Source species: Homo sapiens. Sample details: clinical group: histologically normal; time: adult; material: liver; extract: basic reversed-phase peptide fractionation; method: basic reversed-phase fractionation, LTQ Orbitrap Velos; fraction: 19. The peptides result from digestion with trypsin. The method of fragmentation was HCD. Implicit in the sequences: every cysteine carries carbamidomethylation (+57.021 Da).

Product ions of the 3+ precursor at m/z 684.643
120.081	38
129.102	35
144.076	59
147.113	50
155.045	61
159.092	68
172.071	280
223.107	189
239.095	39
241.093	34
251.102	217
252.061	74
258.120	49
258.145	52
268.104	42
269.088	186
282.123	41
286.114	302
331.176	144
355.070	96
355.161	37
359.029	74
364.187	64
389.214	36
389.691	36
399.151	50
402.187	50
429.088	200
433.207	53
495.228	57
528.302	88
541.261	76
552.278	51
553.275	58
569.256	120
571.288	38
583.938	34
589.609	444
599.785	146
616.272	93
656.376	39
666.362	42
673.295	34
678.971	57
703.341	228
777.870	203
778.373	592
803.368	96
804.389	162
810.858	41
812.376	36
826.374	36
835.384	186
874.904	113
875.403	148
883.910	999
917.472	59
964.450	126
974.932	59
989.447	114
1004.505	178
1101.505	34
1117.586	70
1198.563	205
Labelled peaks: {"147.113": "y1 +K", "389.214": "y3 +NQ", "552.278": "y4 +Y", "778.373": "y6 +PE", "389.691": "y6 2+", "964.450": "y7 +W", "1101.505": "y8 +H", "1198.563": "y9 +P", "599.785": "y9 2+", "777.870": "y13 2+", "835.384": "y14 2+ +N[+0.9840]", "883.910": "y15 2+ +P", "589.609": "y15 3+", "172.071": "b2 +NG", "286.114": "b3 +N", "129.102": "y1-H2O", "258.145": "y2-NH3", "826.374": "y14-H2O 2+", "874.904": "y15-H2O 2+", "875.403": "y15-NH3 2+", "155.045": "b2-NH3", "268.104": "b3-H2O", "269.088": "b3-NH3", "144.076": "a2", "258.120": "a3", "678.971": "parent-NH3 3+", "399.151": "int(PN[+0.9840]GE)", "569.256": "int(PN[+0.9840]GEGL)", "159.092": "imm W"}
Putative IDs:
- NGNPN[+0.9840]GEGLPHWPEYNQK (prob. 99%)
Monoisotopic mass: 2050.9133 Da
Cleavages seen: 11 of 17
Source protein: Liver carboxylesterase 1 (CES1, P23141)
Organism: Homo sapiens
Stretches of unproven order: N1-G2, G6-L9, P13-E14, N16-Q17